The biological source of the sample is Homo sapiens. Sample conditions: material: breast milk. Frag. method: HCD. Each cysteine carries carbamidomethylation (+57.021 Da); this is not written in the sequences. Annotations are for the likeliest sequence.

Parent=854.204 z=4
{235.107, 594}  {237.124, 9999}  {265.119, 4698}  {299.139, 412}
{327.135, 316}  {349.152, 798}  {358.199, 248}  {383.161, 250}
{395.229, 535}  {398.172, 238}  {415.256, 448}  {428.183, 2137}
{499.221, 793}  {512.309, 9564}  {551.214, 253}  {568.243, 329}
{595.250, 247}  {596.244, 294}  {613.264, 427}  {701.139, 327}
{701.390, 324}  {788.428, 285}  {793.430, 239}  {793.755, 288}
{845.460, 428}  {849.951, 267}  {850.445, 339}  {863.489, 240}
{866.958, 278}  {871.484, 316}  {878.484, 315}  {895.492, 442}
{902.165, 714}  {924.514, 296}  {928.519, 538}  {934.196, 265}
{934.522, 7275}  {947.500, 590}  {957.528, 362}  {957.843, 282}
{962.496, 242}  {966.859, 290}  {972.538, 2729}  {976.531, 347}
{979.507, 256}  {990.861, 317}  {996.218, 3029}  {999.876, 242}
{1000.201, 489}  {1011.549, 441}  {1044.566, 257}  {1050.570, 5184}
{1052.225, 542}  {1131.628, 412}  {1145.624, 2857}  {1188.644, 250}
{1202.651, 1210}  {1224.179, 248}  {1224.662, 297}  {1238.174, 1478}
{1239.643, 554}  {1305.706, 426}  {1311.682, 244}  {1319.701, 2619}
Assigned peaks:
y4	415.256
y5	512.309
y8	850.445
y9	947.500
y15 2+	866.958
y22 3+	845.460
y23 3+	878.484
y24 3+	902.165
y25 3+	934.522
y26 3+	972.538
y27 3+	996.218
y28 3+	1050.570
b2	265.119
b3	428.183
b4	499.221
b5	613.264
b9	979.507
b5-H2O	595.250
b5-NH3	596.244
a2	237.124
prec-NH3 4+	849.951
internal-YA	235.107
internal-PNS	299.139
internal-YY	327.135
internal-YAN	349.152
internal-PPTV	395.229
internal-YYA	398.172
Proposed peptides:
1. TYYANPAVVRPHAQIPQRQYLPNSHPPTVV (prob. 90%)
Mods: none | Theoretical neutral mass: 3412.7793 Da | Bond coverage: 13 of 29 | Protein match: Kappa-casein (CSN3, P07498) | Location: 79-108 | Protein's organism: Homo sapiens | Order taken from the database: T1-Y2, R10-I15, P16-L21, N23-H25, P27-V30